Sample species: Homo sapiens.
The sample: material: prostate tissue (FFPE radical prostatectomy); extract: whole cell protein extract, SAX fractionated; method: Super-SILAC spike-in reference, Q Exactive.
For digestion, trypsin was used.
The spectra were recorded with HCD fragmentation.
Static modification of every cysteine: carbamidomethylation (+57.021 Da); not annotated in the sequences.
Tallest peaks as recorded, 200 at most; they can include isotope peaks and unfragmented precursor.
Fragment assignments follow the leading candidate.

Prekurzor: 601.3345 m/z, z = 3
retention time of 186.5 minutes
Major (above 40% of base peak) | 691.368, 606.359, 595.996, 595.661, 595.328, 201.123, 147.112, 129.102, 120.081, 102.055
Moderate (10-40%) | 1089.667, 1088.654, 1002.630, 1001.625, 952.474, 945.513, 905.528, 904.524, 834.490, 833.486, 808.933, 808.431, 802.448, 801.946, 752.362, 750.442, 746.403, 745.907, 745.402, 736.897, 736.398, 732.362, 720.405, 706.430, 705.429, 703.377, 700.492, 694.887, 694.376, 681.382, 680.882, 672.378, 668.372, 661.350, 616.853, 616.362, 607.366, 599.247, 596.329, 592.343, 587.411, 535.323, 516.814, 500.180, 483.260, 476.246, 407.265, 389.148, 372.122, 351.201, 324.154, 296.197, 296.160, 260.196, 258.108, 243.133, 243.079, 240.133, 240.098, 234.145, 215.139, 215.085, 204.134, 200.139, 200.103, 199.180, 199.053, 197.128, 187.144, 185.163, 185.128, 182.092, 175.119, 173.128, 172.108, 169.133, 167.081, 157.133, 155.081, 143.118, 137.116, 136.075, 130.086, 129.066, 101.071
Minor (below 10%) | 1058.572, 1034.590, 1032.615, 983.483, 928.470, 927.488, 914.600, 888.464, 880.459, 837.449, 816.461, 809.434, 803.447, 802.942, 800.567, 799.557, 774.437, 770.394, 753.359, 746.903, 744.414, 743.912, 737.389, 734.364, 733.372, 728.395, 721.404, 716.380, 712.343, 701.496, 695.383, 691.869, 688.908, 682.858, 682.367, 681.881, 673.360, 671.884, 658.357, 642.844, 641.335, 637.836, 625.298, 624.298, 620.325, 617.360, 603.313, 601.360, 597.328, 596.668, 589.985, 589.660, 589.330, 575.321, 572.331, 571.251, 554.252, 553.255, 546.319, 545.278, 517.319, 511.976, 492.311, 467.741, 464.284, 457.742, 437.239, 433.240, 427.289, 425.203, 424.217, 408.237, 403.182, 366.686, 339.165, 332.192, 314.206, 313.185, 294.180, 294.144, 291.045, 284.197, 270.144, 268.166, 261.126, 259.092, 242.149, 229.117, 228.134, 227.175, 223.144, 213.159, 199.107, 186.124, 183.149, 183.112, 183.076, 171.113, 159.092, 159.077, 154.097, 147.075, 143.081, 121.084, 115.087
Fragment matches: 147.112 [y1 +K], 204.134 [y2 +G], 351.201 [y3 +F], 464.284 [y4 +L], 592.343 [y5 +Q], 720.405 [y6 +Q], 833.486 [y7 +I], 904.524 [y8 +A], 1032.615 [y9 +K], 516.814 [y9^2+], 616.362 [y11^2+ +AQ], 680.882 [y12^2+ +E], 745.402 [y13^2+ +E], 801.946 [y14^2+ +L], 200.103 [b2 +QA], 313.185 [b3 +L], 129.102 [y1-H2O], 130.086 [y1-NH3], 186.124 [y2-H2O], 575.321 [y5-NH3], 703.377 [y6-NH3], 816.461 [y7-NH3], 572.331 [y10-NH3^2+], 736.398 [y13-H2O^2+], 182.092 [b2-H2O], 183.076 [b2-NH3], 296.160 [b3-NH3], 424.217 [b4-H2O], 425.203 [b4-NH3], 553.255 [b5-H2O], 624.298 [b6-H2O], 752.362 [b7-H2O], 880.459 [b8-H2O], 952.474 [b9-NH3], 476.246 [b9-H2O^2+], 101.071 [a1], 172.108 [a2], 595.328 [precursor-H2O^3+], 102.055 [imm E], 120.081 [imm F], 121.084 [imm F isotope], 517.319 [y9^2+ isotope], 595.661 [precursor-H2O^3+ isotope], 595.996 [precursor-H2O^3+ 2nd isotope], 596.329 [precursor-H2O^3+ 3rd isotope], 625.298 [b6-H2O isotope], 681.382 [y12^2+ isotope], 681.881 [y12^2+ 2nd isotope], 721.404 [y6 isotope], 736.897 [y13-H2O^2+ isotope], 745.907 [y13^2+ isotope], 746.403 [y13^2+ 2nd isotope], 746.903 [y13^2+ 3rd isotope], 753.359 [b7-H2O isotope], 802.448 [y14^2+ isotope], 834.490 [y7 isotope], 905.528 [y8 isotope]
Peptide: QALEEAQKAIQQLFGK
Estimated confidence: 99%
Modified residues: none
Monoisotopic mass: 1800.9734 Da
Error: +4.6 ppm
Share of listed intensity explained: 43%
Cleavages seen: 13 of 15
Protein: Vacuolar protein sorting-associated protein 53 homolog (VPS53, Q5VIR6)
Protein positions: 95-110
Residues whose order the peaks leave open: Q1-A2, A6-Q7